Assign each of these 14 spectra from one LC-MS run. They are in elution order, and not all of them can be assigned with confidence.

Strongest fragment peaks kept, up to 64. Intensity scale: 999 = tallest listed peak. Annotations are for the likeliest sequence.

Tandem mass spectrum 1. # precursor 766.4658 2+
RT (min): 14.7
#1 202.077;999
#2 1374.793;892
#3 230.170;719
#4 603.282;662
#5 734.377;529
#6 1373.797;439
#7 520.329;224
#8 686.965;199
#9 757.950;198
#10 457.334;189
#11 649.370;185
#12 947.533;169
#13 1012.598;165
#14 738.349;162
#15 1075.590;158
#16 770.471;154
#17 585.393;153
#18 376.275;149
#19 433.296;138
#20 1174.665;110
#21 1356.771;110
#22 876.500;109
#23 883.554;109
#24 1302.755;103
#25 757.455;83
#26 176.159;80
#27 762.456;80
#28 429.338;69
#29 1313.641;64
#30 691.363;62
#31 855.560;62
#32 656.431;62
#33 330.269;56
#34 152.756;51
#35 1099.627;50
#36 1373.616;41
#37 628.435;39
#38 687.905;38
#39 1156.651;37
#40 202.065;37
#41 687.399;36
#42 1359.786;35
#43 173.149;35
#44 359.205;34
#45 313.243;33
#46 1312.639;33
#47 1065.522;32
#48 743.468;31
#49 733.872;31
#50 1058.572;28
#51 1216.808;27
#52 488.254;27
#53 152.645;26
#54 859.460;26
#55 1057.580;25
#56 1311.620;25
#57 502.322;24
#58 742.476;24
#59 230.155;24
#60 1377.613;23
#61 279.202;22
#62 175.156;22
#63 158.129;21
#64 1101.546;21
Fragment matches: {"376.275": "y1", "433.296": "y2", "520.329": "y3", "649.370": "y4", "762.456": "y5", "876.500": "y6", "947.533": "y7", "1075.590": "y8", "1174.665": "y9", "457.334": "b2", "585.393": "b3", "656.431": "b4", "770.471": "b5", "883.554": "b6", "1012.598": "b7", "1099.627": "b8", "1156.651": "b9", "502.322": "y3-18", "1057.580": "y8-18", "1058.572": "y8-17", "330.269": "a1", "429.338": "a2", "628.435": "a4", "742.476": "a5", "855.560": "a6", "757.455": "prec-18(2+)", "757.950": "prec-17(2+)", "230.170": "tag ion"}
Candidate sequences: {"K(tmt)VQANIESGK(tmt)": "95%"}
Precursor mass error: +2.3 ppm
Residues whose order the peaks leave open: none

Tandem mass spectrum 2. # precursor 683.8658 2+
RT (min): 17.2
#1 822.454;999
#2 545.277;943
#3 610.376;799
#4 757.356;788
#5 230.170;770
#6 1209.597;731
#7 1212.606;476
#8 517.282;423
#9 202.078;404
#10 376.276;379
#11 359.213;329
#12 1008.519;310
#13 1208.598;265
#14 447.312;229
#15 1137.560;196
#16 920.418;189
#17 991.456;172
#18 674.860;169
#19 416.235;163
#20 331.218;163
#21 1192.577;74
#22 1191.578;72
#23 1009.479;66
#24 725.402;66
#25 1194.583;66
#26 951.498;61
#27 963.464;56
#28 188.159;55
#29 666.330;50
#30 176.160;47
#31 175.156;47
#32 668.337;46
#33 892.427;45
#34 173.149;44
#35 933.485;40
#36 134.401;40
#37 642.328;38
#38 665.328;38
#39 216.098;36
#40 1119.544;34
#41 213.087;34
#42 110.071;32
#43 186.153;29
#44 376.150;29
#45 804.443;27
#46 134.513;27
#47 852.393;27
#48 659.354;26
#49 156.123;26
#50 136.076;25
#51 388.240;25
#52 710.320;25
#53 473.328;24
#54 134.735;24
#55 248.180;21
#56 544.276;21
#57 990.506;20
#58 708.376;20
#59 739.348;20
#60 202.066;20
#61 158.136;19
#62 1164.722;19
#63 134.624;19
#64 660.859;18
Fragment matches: {"376.276": "y1", "447.312": "y2", "610.376": "y3", "725.402": "y4", "822.454": "y5", "951.498": "y6", "1008.519": "y7", "359.213": "b1", "416.235": "b2", "545.277": "b3", "642.328": "b4", "757.356": "b5", "920.418": "b6", "991.456": "b7", "708.376": "y4-17", "804.443": "y5-18", "933.485": "y6-18", "990.506": "y7-18", "739.348": "b5-18", "331.218": "a1", "388.240": "a2", "517.282": "a3", "892.427": "a6", "963.464": "a7", "674.860": "prec-18(2+)", "213.087": "int(PD)", "376.150": "int(PDY)", "136.076": "immonium Y", "230.170": "tag ion"}
Candidate sequences: {"(tmt)-Q(deam)GEPDYAK(tmt)": "99%"}
Precursor mass error: -0.8 ppm
Residues whose order the peaks leave open: none

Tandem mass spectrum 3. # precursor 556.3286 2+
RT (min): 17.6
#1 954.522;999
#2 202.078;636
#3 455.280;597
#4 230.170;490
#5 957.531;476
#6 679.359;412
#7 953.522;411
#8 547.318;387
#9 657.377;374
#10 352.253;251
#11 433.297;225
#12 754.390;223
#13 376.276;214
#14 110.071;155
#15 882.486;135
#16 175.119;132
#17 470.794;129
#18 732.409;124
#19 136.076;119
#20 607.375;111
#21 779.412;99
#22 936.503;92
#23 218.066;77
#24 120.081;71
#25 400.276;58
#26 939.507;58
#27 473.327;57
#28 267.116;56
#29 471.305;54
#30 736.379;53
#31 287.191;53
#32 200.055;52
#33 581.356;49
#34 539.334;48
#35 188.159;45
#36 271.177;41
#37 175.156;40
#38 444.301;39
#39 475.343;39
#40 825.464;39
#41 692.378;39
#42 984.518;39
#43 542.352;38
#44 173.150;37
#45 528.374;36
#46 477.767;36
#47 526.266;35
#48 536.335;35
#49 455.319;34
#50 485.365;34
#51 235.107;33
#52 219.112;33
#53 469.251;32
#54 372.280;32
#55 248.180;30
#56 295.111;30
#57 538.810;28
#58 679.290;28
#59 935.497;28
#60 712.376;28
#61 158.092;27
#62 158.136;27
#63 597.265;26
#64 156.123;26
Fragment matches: {"376.276": "y1", "433.297": "y2", "712.376": "y5", "825.464": "y6", "287.191": "b1", "400.276": "b2", "542.352": "b4", "679.359": "b5", "736.379": "b6", "372.280": "a2", "547.318": "prec-18(2+)", "230.170": "tag ion"}
Candidate sequences: {"(tmt)-GLAADGK(tmt) plus a sodium ion in place of a proton (+21.982 Da), site not determined": "90%"}

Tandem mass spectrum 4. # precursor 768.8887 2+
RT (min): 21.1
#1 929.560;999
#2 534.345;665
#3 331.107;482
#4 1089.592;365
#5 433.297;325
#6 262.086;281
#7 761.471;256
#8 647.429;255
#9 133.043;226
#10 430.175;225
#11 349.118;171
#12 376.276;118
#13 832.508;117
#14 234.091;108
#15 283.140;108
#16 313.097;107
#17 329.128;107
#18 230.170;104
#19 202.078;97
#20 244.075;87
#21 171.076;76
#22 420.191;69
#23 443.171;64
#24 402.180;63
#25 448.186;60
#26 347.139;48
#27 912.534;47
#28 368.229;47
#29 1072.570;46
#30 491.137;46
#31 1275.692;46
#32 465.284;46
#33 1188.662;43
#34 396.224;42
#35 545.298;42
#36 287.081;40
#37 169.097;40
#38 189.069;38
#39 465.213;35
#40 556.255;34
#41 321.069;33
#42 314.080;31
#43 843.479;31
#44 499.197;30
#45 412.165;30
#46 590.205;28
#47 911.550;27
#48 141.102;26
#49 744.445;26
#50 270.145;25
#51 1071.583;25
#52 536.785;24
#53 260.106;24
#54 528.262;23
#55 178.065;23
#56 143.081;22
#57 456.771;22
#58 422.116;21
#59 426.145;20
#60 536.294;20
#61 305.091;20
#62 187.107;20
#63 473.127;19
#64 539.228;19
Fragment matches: {"376.276": "y1", "433.297": "y2", "534.345": "y3", "647.429": "y4", "761.471": "y5", "832.508": "y6", "929.560": "y7", "465.284": "y7(2+)", "1089.592": "y8", "545.298": "y8(2+)", "1188.662": "y9", "1275.692": "y10", "262.086": "b2", "349.118": "b3", "448.186": "b4", "744.445": "y5-17", "911.550": "y7-18", "912.534": "y7-17", "456.771": "y7-17(2+)", "1071.583": "y8-18", "1072.570": "y8-17", "536.294": "y8-18(2+)", "536.785": "y8-17(2+)", "244.075": "b2-18", "331.107": "b3-18", "430.175": "b4-18", "590.205": "b5-18", "133.043": "a1", "234.091": "a2", "420.191": "a4", "141.102": "int(PA-28)", "169.097": "int(PA)", "187.107": "int(SV)", "260.106": "int(VC(cam))", "283.140": "int(PAN)", "329.128": "int(C(cam)PA)", "347.139": "int(SVC(cam))", "396.224": "int(PANI)", "443.171": "int(C(cam)PAN)", "230.170": "tag ion"}
Candidate sequences: {"C(cam)TSVC(cam)PANITGK(tmt)": "99%"}
Precursor mass error: -0.7 ppm
Residues whose order the peaks leave open: C1-T2

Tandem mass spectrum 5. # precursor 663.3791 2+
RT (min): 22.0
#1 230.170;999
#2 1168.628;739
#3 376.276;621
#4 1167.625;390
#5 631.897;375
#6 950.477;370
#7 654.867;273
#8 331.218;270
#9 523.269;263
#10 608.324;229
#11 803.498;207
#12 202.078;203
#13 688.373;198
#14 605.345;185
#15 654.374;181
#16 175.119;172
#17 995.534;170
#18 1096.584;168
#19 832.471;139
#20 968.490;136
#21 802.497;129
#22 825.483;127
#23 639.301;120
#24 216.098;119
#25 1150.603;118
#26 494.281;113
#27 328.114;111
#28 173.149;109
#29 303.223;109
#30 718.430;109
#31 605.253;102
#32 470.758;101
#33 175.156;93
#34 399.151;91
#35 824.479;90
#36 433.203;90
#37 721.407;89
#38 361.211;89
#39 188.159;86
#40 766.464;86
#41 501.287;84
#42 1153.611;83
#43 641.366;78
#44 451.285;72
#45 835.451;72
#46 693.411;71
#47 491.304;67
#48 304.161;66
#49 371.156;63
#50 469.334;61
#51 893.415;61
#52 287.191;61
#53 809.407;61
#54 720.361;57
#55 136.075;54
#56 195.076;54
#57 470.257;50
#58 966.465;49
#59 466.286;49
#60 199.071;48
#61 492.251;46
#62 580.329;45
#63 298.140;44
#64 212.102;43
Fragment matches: {"376.276": "y1", "491.304": "y2", "605.345": "y3", "718.430": "y4", "832.471": "y5", "995.534": "y6", "331.218": "b1", "494.281": "b2", "608.324": "b3", "721.407": "b4", "835.451": "b5", "950.477": "b6", "303.223": "a1", "466.286": "a2", "580.329": "a3", "693.411": "a4", "654.374": "prec-18(2+)", "654.867": "prec-17(2+)", "136.075": "immonium Y", "230.170": "tag ion"}
Candidate sequences: {"(tmt)-TYNLNDK(tmt)": "99%"}
Precursor mass error: +3.3 ppm
Residues whose order the peaks leave open: none

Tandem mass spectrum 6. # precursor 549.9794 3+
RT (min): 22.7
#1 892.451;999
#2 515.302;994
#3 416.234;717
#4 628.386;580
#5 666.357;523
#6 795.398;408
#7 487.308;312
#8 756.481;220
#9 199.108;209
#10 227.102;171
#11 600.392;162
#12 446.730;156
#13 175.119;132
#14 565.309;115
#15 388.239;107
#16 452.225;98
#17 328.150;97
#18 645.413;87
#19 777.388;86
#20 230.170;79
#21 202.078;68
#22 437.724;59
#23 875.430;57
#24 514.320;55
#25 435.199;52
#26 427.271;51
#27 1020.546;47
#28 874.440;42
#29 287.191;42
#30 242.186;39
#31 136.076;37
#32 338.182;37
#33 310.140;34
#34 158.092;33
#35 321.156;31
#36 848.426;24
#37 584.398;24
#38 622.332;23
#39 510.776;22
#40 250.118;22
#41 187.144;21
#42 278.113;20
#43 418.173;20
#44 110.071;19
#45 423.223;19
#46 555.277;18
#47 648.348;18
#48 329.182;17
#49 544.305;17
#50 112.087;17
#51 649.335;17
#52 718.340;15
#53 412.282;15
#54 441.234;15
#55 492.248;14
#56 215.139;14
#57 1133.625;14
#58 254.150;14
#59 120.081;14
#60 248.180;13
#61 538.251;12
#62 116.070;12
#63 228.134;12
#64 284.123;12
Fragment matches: {"175.119": "y1", "338.182": "y2", "452.225": "y3", "565.309": "y4", "666.357": "y5", "795.398": "y6", "892.451": "y7", "446.730": "y7(2+)", "756.481": "b5", "427.271": "b6(2+)", "158.092": "y1-17", "321.156": "y2-17", "435.199": "y3-17", "648.348": "y5-18", "649.335": "y5-17", "777.388": "y6-18", "874.440": "y7-18", "875.430": "y7-17", "437.724": "y7-18(2+)", "544.305": "prec-17(3+)", "187.144": "int(TI-28)", "199.108": "int(PE-28)", "215.139": "int(TI)", "227.102": "int(PE)", "228.134": "int(IN)", "250.118": "int(NY-28)", "278.113": "int(NY)", "310.140": "int(PET-18)", "328.150": "int(PET)", "329.182": "int(TIN)", "441.234": "int(PETI)", "492.248": "int(TINY)", "555.277": "int(PETIN)", "718.340": "int(PETINY)", "112.087": "immonium R-17", "136.076": "immonium Y", "230.170": "tag ion"}
Candidate sequences: {"GEVLK(tmt)PETINYR": "99%"}
Precursor mass error: -1.9 ppm
Residues whose order the peaks leave open: G1-K5

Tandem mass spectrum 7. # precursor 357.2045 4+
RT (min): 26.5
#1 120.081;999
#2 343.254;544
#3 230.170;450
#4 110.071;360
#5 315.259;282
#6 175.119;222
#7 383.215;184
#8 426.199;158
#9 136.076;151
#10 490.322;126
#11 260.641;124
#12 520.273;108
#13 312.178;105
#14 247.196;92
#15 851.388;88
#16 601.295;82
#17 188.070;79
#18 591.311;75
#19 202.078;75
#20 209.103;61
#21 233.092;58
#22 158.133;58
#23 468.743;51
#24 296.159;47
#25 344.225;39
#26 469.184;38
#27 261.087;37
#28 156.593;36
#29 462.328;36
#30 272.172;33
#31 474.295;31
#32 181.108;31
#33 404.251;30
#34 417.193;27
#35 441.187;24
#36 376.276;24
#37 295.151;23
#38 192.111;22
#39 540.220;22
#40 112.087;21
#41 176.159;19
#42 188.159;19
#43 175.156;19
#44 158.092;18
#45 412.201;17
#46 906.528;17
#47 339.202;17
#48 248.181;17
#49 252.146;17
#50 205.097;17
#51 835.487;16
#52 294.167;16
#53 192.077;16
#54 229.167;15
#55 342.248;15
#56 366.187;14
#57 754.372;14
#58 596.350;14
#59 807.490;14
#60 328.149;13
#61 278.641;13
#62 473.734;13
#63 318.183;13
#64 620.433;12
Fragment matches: {"175.119": "y1", "312.178": "y2", "156.593": "y2(2+)", "383.215": "y3", "192.111": "y3(2+)", "520.273": "y4", "260.641": "y4(2+)", "591.311": "y5", "296.159": "y5(2+)", "754.372": "y6", "412.201": "y7(2+)", "468.743": "y8(2+)", "343.254": "b1", "490.322": "b2", "835.487": "b5", "906.528": "b6", "158.092": "y1-17", "294.167": "y2-18", "295.151": "y2-17", "366.187": "y3-17", "315.259": "a1", "462.328": "a2", "181.108": "int(AH-28)", "205.097": "int(S(-h2o)Y-28)", "209.103": "int(AH)", "233.092": "int(S(-h2o)Y)", "441.187": "int(S(-h2o)YAH)", "110.071": "immonium H", "112.087": "immonium R-17", "120.081": "immonium F", "136.076": "immonium Y", "230.170": "tag ion"}
Candidate sequences: {"(tmt)-IFLS(-h2o)YAHAHR": "90%"}
Precursor mass error: +0.6 ppm
Residues whose order the peaks leave open: none

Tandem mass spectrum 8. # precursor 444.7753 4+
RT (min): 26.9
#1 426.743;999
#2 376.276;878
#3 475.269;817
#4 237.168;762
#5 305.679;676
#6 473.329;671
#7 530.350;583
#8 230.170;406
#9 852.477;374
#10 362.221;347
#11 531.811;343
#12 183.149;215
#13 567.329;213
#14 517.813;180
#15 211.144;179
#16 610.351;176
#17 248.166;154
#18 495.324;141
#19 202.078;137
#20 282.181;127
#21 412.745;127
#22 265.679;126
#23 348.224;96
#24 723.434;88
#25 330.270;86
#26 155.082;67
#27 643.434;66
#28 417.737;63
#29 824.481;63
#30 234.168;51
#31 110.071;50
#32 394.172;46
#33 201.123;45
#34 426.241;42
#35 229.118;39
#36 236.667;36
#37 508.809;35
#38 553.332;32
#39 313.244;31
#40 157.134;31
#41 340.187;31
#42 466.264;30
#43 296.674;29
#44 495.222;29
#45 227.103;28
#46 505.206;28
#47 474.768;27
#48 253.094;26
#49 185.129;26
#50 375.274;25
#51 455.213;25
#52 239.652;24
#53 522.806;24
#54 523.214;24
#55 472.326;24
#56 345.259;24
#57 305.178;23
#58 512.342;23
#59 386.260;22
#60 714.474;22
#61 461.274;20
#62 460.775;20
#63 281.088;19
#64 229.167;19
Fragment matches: {"376.276": "y1", "473.329": "y2", "237.168": "y2(2+)", "530.350": "y3", "265.679": "y3(2+)", "643.434": "y4", "714.474": "y5", "495.324": "b2", "248.166": "b2(2+)", "610.351": "b3", "305.679": "b3(2+)", "723.434": "b4", "362.221": "b4(2+)", "852.477": "b5", "426.743": "b5(2+)", "475.269": "b6(2+)", "531.811": "b7(2+)", "567.329": "b8(2+)", "512.342": "y3-18", "239.652": "b2-17(2+)", "296.674": "b3-18(2+)", "417.737": "b5-18(2+)", "466.264": "b6-18(2+)", "522.806": "b7-18(2+)", "330.270": "a1", "824.481": "a5", "155.082": "int(GP)", "157.134": "int(LA-28)", "183.149": "int(PL-28)", "185.129": "int(LA)", "201.123": "int(DL-28)", "211.144": "int(PL)", "227.103": "int(EP)", "229.118": "int(DL)", "253.094": "int(HD)", "282.181": "int(PLA)", "340.187": "int(LEP)", "455.213": "int(DLEP)", "495.222": "int(HDLE)", "110.071": "immonium H", "230.170": "tag ion"}
Candidate sequences: {"K(tmt)HDLEPLALGPK(tmt)": "90%", "(tmt)-KHDLEPLALGPK(tmt)": "10%"}
Precursor mass error: +0.6 ppm
Residues whose order the peaks leave open: K1-H2

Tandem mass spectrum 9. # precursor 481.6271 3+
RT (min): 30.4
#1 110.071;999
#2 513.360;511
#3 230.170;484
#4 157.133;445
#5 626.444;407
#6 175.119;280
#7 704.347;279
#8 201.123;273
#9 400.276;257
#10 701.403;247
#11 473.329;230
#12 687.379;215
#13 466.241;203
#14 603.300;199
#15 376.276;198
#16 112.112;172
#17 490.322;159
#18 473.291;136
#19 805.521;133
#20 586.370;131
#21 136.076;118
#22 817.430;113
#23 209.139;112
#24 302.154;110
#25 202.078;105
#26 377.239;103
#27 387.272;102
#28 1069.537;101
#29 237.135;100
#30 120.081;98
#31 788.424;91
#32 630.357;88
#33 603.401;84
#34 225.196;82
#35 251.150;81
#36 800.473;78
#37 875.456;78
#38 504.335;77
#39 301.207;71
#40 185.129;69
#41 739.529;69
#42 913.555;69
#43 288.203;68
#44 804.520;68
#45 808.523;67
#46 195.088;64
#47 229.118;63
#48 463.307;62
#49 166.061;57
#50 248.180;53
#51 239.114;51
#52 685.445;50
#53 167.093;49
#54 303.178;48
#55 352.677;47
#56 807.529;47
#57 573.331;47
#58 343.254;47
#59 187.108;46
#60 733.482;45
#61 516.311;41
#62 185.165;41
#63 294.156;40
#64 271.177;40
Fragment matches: {"175.119": "y1", "303.178": "y2", "466.241": "y3", "603.300": "y4", "302.154": "y4(2+)", "704.347": "y5", "352.677": "y5(2+)", "817.430": "y6", "301.207": "b1", "400.276": "b2", "513.360": "b3", "626.444": "b4", "739.529": "b5", "239.114": "int(TH)", "110.071": "immonium H", "136.076": "immonium Y", "230.170": "tag ion"}
Candidate sequences: {"(tmt)-AVLLITHYQR": "99%"}
Precursor mass error: -0.9 ppm
Residues whose order the peaks leave open: none

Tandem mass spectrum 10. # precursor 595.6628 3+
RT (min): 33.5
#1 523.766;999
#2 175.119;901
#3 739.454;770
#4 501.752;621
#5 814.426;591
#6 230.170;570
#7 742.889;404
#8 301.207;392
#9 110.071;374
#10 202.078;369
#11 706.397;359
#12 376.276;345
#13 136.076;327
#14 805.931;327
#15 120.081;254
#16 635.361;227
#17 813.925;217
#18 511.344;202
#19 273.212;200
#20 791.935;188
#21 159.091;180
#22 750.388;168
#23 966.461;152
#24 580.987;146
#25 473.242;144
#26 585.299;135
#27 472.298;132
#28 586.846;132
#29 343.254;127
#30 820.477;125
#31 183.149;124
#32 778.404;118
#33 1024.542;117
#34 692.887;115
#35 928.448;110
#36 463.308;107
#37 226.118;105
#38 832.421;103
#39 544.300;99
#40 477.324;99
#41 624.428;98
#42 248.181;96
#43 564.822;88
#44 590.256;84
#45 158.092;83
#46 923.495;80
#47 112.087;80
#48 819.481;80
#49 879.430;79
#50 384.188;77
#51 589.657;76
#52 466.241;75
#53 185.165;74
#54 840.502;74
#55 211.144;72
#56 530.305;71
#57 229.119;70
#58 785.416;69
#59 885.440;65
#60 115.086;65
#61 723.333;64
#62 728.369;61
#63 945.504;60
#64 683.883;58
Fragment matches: -
Candidate sequences: not identified

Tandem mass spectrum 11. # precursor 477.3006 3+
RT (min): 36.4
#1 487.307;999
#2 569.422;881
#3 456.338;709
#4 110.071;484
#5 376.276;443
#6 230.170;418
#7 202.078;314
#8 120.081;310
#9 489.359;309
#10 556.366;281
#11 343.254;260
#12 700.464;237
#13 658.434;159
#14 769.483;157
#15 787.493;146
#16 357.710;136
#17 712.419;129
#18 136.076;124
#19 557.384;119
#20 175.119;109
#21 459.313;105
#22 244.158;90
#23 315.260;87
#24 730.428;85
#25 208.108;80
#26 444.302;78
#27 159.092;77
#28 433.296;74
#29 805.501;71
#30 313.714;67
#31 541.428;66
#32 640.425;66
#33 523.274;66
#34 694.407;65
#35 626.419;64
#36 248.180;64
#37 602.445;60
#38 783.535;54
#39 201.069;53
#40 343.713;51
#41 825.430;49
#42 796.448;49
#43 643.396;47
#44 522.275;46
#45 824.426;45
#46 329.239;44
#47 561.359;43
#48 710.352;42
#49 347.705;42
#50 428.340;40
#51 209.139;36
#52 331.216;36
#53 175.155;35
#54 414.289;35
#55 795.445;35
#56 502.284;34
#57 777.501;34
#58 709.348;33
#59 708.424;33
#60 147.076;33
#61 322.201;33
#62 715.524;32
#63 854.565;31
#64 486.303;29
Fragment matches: {"376.276": "y1", "459.313": "y2", "556.366": "y3", "643.396": "y4", "322.201": "y4(2+)", "730.428": "y5", "343.254": "b1", "456.338": "b2", "569.422": "b3", "700.464": "b4", "787.493": "b5", "712.419": "y5-18", "769.483": "b5-18", "315.260": "a1", "428.340": "a2", "541.428": "a3", "230.170": "tag ion"}
Candidate sequences: {"(tmt)-ILLMSSPT(-h2o)K(tmt)": "90%"}
Precursor mass error: +1.4 ppm
Residues whose order the peaks leave open: none

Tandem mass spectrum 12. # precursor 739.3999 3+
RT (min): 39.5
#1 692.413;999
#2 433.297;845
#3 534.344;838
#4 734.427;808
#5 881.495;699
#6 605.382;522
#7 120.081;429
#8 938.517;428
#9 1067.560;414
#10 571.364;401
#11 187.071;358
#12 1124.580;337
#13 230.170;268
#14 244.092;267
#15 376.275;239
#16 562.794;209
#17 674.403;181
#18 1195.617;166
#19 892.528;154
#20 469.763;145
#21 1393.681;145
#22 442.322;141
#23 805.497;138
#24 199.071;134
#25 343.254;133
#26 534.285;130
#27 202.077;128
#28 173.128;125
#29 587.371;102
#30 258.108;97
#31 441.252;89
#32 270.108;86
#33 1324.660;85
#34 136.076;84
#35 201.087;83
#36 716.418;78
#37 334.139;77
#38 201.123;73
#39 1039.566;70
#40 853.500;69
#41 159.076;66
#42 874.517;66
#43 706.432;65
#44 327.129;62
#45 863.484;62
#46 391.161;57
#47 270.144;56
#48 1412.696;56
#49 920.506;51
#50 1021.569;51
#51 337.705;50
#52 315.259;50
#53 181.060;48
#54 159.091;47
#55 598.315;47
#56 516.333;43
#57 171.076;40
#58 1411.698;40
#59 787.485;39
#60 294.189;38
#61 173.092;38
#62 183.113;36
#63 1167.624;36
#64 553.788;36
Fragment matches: {"376.275": "y1", "433.297": "y2", "534.344": "y3", "605.382": "y4", "692.413": "y5", "805.497": "y6", "892.528": "y7", "1021.569": "y8", "343.254": "b1", "442.322": "b2", "571.364": "b3", "734.427": "b4", "881.495": "b5", "938.517": "b6", "1067.560": "b7", "1124.580": "b8", "1195.617": "b9", "1324.660": "b10", "1411.698": "b11", "516.333": "y3-18", "587.371": "y4-18", "294.189": "y4-18(2+)", "674.403": "y5-18", "337.705": "y5-18(2+)", "787.485": "y6-18", "874.517": "y7-18", "716.418": "b4-18", "863.484": "b5-18", "920.506": "b6-18", "1393.681": "b11-18", "315.259": "a1", "706.432": "a4", "853.500": "a5", "1039.566": "a7", "1167.624": "a9", "159.076": "int(SA)", "173.092": "int(AT)", "173.128": "int(SL-28)", "183.113": "int(SL-18)", "187.071": "int(GE)", "201.087": "int(AE)", "201.123": "int(SL)", "244.092": "int(GEG)", "258.108": "int(EGA)", "334.139": "int(FGE)", "391.161": "int(FGEG)", "120.081": "immonium F", "136.076": "immonium Y", "230.170": "tag ion", "1412.696": "b11+i"}
Candidate sequences: {"(tmt)-IVEYFGEGAESLSATGK(tmt)": "99%"}
Precursor mass error: +0.0 ppm
Residues whose order the peaks leave open: none

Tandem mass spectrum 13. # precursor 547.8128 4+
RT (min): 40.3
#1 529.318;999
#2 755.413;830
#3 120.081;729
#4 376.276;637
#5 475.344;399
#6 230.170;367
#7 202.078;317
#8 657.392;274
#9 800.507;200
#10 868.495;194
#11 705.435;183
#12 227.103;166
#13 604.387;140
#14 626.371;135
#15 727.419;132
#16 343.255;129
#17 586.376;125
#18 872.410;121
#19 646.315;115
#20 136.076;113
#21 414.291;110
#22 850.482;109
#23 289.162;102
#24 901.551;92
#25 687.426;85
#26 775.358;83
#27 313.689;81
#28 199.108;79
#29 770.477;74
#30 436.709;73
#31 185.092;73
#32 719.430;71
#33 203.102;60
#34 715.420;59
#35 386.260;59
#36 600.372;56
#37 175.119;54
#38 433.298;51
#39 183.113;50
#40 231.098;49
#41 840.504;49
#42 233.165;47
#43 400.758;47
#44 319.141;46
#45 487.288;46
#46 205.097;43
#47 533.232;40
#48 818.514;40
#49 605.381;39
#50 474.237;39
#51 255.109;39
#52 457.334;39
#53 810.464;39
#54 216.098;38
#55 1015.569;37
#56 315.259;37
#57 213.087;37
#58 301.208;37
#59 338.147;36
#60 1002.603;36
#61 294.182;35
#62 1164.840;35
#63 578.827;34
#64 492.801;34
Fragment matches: -
Candidate sequences: none found

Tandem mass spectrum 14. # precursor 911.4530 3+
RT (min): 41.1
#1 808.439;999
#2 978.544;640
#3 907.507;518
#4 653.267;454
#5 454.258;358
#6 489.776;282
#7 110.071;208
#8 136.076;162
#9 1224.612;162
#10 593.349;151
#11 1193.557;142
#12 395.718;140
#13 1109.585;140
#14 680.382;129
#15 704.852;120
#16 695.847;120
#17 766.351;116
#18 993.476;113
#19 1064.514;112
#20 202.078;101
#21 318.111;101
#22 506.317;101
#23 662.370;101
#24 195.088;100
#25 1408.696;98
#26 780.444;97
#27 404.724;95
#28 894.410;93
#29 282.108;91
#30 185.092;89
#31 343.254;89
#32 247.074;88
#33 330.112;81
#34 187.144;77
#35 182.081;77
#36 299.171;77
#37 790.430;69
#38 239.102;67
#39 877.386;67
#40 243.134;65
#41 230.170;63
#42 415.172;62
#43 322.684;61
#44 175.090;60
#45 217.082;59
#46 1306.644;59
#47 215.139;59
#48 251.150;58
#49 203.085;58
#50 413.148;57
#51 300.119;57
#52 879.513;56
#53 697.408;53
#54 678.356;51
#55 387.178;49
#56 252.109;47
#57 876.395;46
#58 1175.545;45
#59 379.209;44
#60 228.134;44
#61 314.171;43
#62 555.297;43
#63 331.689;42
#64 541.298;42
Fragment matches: {"182.081": "y1", "239.102": "y2", "653.267": "y6", "766.351": "y7", "894.410": "y8", "993.476": "y9", "1064.514": "y10", "1193.557": "y11", "1306.644": "y12", "343.254": "b1", "506.317": "b2", "593.349": "b3", "680.382": "b4", "808.439": "b5", "907.507": "b6", "978.544": "b7", "1109.585": "b8", "1224.612": "b9", "877.386": "y8-17", "1175.545": "y11-18", "662.370": "b4-18", "790.430": "b5-18", "1408.696": "b11-18", "780.444": "a5", "879.513": "a6", "175.090": "int(AM-28)", "187.144": "int(TI-28)", "195.088": "int(HG)", "203.085": "int(AM)", "215.139": "int(TI)", "217.082": "int(DT)", "228.134": "int(QV)", "243.134": "int(IE)", "247.074": "int(MD)", "251.150": "int(IH)", "252.109": "int(HGG)", "299.171": "int(QVA)", "314.171": "int(IEA)", "318.111": "int(AMD)", "379.209": "int(QIH)", "415.172": "int(HGGY)", "110.071": "immonium H", "136.076": "immonium Y", "230.170": "tag ion"}
Candidate sequences: {"(tmt)-LYSSQVAMDTTIEAVQIHGGYGY": "99%"}
Precursor mass error: +0.2 ppm
Residues whose order the peaks leave open: H18-Y21

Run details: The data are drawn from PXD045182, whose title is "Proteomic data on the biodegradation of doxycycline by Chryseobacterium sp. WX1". The sample material stems from Chryseobacterium sp. P567. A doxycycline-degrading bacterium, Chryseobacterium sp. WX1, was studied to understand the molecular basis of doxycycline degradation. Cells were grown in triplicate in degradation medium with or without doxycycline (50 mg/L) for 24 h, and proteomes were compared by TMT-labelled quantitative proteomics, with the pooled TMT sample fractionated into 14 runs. Protein cleavage by trypsin. The fragmentation method was HCD, and the measurements were made on Orbitrap Exploris 480.